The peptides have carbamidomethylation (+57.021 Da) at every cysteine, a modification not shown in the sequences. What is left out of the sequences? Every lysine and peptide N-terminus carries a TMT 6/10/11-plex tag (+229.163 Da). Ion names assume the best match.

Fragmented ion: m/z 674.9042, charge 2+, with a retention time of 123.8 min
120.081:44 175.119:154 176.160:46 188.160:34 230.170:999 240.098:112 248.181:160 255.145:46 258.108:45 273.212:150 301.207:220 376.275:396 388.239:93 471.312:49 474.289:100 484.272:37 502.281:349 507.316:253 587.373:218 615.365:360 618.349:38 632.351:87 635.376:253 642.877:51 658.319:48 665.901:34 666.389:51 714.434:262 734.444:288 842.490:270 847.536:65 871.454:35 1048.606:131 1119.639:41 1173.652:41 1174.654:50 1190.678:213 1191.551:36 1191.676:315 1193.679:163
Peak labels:
ion	m/z
y1 +K	376.275
y2 +M	507.316
y3 +Q	635.376
y4 +V	734.444
y7 +SNI	1048.606
b1 +A	301.207
b2 +S	388.239
b3 +N	502.281
b4 +I	615.365
b5 +V	714.434
b6 +Q	842.490
y3-NH3	618.349
b3-H2O	484.272
a1	273.212
a3	474.289
a4	587.373
prec-H2O²⁺	665.901
prec-NH3²⁺	666.389
intact tag	230.170
Interpretation: ASNIVQMK [near certain, 99%]
Calculated mass: 1347.7950 Da
Matched intensity: 71%
Backbone bonds with an ion: 7 of 7
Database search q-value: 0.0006
Protein match: Proteasome subunit beta type-2 (PSMB2, P49721)
Protein positions: 22-29
Taxon: Homo sapiens
Residues the ladder does not order: none

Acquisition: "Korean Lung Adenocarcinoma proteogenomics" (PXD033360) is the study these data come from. The sample was obtained from Homo sapiens. Recorded for this sample: material: lung tissue; clinical group: never-smoker lung adenocarcinoma without EGFR or ALK alteration; extract: tryptic peptides, high-pH reversed-phase fraction, global proteome; fraction: 14. Digest: trypsin. MS instrument: Q Exactive | fragmentation: HCD.